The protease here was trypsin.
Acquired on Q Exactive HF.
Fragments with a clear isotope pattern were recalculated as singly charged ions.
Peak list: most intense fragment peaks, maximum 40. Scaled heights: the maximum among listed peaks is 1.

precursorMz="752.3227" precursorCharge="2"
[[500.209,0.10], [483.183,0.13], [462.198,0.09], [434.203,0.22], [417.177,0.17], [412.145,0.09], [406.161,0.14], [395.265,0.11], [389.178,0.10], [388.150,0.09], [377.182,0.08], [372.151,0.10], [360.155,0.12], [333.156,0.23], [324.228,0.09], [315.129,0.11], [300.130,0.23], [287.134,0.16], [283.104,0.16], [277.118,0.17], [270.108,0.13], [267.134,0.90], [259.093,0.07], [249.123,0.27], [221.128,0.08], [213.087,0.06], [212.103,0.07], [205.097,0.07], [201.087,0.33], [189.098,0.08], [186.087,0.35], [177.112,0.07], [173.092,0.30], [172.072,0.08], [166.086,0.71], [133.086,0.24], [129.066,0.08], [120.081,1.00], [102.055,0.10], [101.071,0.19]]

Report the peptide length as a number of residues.
13 residues in total.

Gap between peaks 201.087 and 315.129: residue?
Gap 114.042: asparagine (N), residue mass 114.043.

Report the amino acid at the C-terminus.
The residue is phenylalanine (F).

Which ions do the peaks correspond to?
mz,ion
166.09,y1
267.13,y2
201.09,b2
315.13,b3
372.15,b4
500.21,b5
249.12,y2-H2O
377.18,y3-H2O
434.20,y4-H2O
483.18,b5-NH3
173.09,a2
287.13,a3
172.07,internal NG
186.09,internal GQ
205.10,internal FG
259.09,internal EE
277.12,internal FE
300.13,internal NGQ
333.16,internal GQF
388.15,internal FEE-H2O
406.16,internal FEE
462.20,internal GQFE
101.07,immonium Q
102.06,immonium E
120.08,immonium F

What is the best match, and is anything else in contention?
* AENGQFEEFGQTF (confident, 99%)

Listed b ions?
b2, b3, b4 and b5.

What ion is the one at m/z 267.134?
Identity of m/z 267.134: y2 - the last 2 residues (TF), charge 1+.

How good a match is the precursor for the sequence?
Calculated m/z 752.3230 implies an error of -0.4 ppm.

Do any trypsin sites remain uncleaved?
Missed cleavages: none.